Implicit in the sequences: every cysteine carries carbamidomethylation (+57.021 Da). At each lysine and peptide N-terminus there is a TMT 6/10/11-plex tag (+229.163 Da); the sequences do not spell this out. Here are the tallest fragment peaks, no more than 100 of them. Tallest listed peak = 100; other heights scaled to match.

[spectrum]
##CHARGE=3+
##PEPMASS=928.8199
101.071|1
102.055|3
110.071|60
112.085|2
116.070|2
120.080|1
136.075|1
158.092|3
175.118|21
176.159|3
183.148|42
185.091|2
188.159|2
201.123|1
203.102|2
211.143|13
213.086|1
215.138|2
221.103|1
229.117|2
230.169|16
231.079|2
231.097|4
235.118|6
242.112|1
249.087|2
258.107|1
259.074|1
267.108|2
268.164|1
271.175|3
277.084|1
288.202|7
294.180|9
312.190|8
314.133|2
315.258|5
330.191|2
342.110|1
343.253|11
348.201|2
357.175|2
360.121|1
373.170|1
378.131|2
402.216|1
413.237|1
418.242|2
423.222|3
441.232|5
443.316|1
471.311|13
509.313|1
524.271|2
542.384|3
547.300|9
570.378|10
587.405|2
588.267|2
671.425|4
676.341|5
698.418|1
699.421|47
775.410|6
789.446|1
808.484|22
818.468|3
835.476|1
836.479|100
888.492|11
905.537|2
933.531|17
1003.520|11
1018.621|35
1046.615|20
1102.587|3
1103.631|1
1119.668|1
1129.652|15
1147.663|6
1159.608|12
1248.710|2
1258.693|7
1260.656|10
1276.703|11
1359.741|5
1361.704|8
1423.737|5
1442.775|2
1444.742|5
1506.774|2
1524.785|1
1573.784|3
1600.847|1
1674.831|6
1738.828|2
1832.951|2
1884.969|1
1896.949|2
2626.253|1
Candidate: LQVEHPITEM[Oxidation]TTGVDIVEQMIR (99%)
Modified residues: oxidation on M10
Formula: C117[13C]4H203N30[15N]O39S2
Precursor error: -0.8 ppm
Source protein: Propionyl-CoA carboxylase alpha chain, mitochondrial (NEMVEDRAFT_v1g171935, A7SLP5)
Protein's organism: Nematostella vectensis
Precursor neutral mass: 2783.438 Da
Stretches of unproven order: Q19-M20
Marked peaks: 101.07 (Imm-Q) | 102.06 (Imm-E) | 110.07 (Imm-H) | 158.09 (y1-NH3) | 175.12 (y1) | 183.15 (int. PI-CO) | 185.09 (int. TT-H2O) | 201.12 (int. VE-CO) | 203.10 (int. TT) | 211.14 (int. PI) | 213.09 (int. TE-H2O) | 215.14 (int. IT) | 229.12 (int. VE) | 230.17 (whole tag) | 231.08 (int. M[Oxidation]T-H2O) | 231.10 (int. TE) | 235.12 (int. HP) | 249.09 (int. M[Oxidation]T) | 258.11 (int. EQ) | 259.07 (int. EM[Oxidation]-H2O) | 267.11 (int. EH) | 271.18 (y2-NH3) | 277.08 (int. EM[Oxidation]) | 288.20 (y2) | 294.18 (int. PIT-H2O) | 312.19 (int. PIT) | 315.26 (a1) | 343.25 (b1) | 348.20 (int. HPI) | 357.18 (int. QVE) | 360.12 (int. TEM[Oxidation]-H2O) | 373.17 (int. TGVD) | 378.13 (int. TEM[Oxidation]) | 402.22 (y3-NH3) | 441.23 (int. PITE) | 443.32 (a2) | 471.31 (b2) | 542.38 (a3) | 547.30 (y4) | 570.38 (b3) | 588.27 (int. PITEM[Oxidation]) | 671.43 (a4) | 676.34 (y5) | 699.42 (b4) | 775.41 (y6) | 808.48 (a5) | 818.47 (b5-H2O) | 836.48 (b5) | 888.49 (y7) | 905.54 (a6) | 933.53 (b6) | 1003.52 (y8) | 1018.62 (a7) | 1046.62 (b7) | 1102.59 (y9) | 1119.67 (a8) | 1129.65 (b8-H2O) | 1147.66 (b8) | 1159.61 (y10) | 1248.71 (a9) | 1258.69 (b9-H2O) | 1260.66 (y11) | 1276.70 (b9) | 1359.74 (b10-CH4SO) | 1361.70 (y12) | 1423.74 (b10) | 1444.74 (y13-CH4SO) | 1506.77 (b11-H2O) | 1524.79 (b11) | 1573.78 (y14-CH4SO) | 1674.83 (y15-CH4SO) | 1738.83 (y15) | 1832.95 (b15-CH4SO) | 1884.97 (y17-CH4SO) | 1896.95 (b15)

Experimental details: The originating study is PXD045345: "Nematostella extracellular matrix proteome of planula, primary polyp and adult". Material from Nematostella vectensis was analysed. Sample details: material: decellularized mesoglea (extracellular matrix). Digestion enzyme: trypsin. Instrument | Q Exactive.